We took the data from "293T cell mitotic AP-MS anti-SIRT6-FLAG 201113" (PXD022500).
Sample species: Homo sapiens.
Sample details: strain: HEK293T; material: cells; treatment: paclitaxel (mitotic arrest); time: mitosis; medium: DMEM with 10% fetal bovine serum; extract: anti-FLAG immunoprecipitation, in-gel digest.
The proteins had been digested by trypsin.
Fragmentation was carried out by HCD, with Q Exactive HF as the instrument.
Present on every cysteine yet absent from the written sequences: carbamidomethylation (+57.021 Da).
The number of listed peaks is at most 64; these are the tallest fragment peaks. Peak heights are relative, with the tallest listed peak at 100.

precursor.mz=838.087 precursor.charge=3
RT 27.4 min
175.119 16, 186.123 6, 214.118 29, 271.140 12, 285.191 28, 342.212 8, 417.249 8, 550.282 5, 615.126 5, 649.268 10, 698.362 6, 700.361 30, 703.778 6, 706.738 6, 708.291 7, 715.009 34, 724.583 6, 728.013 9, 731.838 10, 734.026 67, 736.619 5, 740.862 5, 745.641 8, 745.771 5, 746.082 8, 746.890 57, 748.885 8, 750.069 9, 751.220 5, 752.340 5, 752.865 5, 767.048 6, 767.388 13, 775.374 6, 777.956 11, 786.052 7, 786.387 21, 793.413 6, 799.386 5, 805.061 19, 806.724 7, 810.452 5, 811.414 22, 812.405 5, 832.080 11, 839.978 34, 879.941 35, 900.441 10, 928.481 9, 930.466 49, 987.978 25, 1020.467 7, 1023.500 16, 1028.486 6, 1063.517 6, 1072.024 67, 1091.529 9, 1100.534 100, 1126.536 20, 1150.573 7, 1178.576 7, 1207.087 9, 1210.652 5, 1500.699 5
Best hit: VGGVGPADTHEPLRPEAEPGELER - firm
Elemental formula: C107H170N32O38 | Protein match: Myosin phosphatase Rho-interacting protein (MPRIP, Q6WCQ1) | Position in protein: 560-583 | Observed mass: 2511.239 Da | Residues the ladder does not order: L13-R14, P15-E16, A17-E18, P19-E21, L22-E23
What each peak is: 175.119 [y1], 417.249 [y3], 700.361 [y6], 900.441 [y8], 1126.536 [y10], 698.362 [y12²⁺], 746.890 [y13²⁺], 811.414 [y14²⁺], 879.941 [y15²⁺], 930.466 [y16²⁺], 987.978 [y17²⁺], 1023.500 [y18²⁺], 1072.024 [y19²⁺], 1100.534 [y20²⁺], 767.048 [y21³⁺], 1178.576 [y22²⁺], 786.052 [y22³⁺], 1207.087 [y23²⁺], 805.061 [y23³⁺], 214.118 [b3], 1020.467 [b11], 1063.517 [y19-NH3²⁺], 1091.529 [y20-H2O²⁺], 186.123 [a3], 832.080 [p-H2O³⁺], 271.140 [internal-GGVG], 767.388 [y21³⁺ iso1]